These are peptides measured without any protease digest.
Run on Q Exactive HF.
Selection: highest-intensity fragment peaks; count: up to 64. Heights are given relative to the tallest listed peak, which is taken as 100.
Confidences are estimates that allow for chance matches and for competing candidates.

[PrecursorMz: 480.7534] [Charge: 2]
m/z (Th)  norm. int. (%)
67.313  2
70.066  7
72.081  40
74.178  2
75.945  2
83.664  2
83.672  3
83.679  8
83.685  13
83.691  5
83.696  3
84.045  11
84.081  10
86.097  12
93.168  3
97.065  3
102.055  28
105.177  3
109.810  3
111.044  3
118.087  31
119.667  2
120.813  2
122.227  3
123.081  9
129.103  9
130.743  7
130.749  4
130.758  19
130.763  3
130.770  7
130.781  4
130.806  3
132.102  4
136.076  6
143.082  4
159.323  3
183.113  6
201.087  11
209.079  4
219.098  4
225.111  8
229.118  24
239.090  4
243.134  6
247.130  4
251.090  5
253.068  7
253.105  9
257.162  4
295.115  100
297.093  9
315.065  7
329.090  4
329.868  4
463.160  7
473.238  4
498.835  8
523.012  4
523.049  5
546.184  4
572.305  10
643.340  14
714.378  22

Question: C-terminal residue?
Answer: V = valine.

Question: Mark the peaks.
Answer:
imm V	72.081
imm E-H2O	84.045
imm K-NH3	84.081
imm E	102.055
y1	118.087
y2-H2O	229.118
y2	247.130
b2	257.162
b4	473.238
b5	572.305
b6	643.340
b7	714.378

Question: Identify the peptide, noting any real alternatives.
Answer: KQTDVAAEV, near certain, 99%

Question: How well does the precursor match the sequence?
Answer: The calculated m/z equals 480.7535; accordingly, the error equals -0.1 ppm.